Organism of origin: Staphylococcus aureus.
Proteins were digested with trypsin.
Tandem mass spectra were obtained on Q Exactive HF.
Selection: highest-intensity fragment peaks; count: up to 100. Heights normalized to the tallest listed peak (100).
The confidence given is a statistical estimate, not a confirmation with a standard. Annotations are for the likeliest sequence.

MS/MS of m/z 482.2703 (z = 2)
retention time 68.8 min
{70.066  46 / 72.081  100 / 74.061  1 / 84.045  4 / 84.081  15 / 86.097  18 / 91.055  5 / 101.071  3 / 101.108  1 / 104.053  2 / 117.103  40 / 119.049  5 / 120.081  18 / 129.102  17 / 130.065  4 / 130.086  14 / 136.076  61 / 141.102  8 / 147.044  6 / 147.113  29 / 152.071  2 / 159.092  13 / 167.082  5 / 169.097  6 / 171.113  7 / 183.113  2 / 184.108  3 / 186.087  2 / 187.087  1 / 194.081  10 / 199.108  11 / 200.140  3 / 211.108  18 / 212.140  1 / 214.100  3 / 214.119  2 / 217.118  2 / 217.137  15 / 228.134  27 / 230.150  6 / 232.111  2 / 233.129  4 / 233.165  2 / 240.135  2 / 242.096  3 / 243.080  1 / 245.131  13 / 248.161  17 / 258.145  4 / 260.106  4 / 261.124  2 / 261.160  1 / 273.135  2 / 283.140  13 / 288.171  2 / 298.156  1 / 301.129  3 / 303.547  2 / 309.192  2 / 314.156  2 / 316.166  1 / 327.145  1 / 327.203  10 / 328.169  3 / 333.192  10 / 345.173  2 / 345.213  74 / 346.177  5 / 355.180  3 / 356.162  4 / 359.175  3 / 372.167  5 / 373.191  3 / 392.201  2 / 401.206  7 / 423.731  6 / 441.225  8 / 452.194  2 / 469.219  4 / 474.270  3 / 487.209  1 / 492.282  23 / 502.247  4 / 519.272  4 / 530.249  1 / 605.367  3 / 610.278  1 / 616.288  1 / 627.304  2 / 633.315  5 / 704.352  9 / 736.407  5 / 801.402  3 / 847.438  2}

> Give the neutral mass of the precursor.
The calculation (m/z − 1.00728) × 2 returns 962.526 Da.

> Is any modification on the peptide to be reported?
No, none to report.

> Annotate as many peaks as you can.
70.066 [imm(P)], 72.081 [imm(V)], 74.061 [imm(T)], 84.045 [imm(Q-NH3)], 84.081 [imm(K-NH3)], 86.097 [imm(L/I)], 101.071 [imm(Q)], 101.108 [imm(K)], 104.053 [imm(M)], 120.081 [imm(F)], 129.102 [y1-H2O], 130.086 [y1-NH3], 147.113 [y1], 171.113 [int PT-CO], 199.108 [int PT], 200.140 [a2], 211.108 [b2-NH3], 217.137 [int MI-CO], 228.134 [b2], 230.150 [y2-H2O], 232.111 [int QM-CO], 233.165 [int IF-CO], 245.131 [int MI], 248.161 [y2], 260.106 [int QM], 261.160 [int IF], 327.203 [y3-H2O], 345.213 [y3], 346.177 [int FPT], 359.175 [b3], 373.191 [int QMI], 392.201 [int MIF], 423.731 [y7-H2O 2+], 474.270 [y4-H2O], 492.282 [y4], 605.367 [y5], 736.407 [y6], 847.438 [y7-NH3]

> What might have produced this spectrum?
VQMIFPTK (high, 99%)

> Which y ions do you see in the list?
y1, y2, y3, y4, y5 and y6.

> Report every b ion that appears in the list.
b2 and b3.

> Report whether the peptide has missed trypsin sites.
Missed sites: 0.

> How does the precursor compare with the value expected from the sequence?
The m/z should be 482.2702 in theory, so the error is +0.1 ppm.